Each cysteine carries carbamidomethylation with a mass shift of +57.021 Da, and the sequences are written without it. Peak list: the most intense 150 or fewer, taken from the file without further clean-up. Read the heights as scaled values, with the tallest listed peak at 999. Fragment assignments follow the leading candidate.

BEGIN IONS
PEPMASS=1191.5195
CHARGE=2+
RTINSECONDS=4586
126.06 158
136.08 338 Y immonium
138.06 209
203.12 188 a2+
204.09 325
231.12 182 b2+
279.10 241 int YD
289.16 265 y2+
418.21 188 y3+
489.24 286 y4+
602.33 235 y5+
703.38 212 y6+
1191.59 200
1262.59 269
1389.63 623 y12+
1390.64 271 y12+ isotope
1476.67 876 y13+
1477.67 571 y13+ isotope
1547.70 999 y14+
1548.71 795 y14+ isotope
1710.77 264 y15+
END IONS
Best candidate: MVYDYYASGAEDQWTLAENR
Confidence in the match: 0.99
Modified residues: none
Formula: C105H148N26O36S
Intensity explained: 85%
Bonds covered: 10 of 19
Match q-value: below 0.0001
Neutral mass: 2381.024 Da

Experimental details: The sample analysed here came from Solanum lycopersicum. Sample conditions: strain: Micro-Tom; material: stamens from 10 mm floral buds. Protein digestion was performed with trypsin. Tandem mass spectra were obtained on Q Exactive.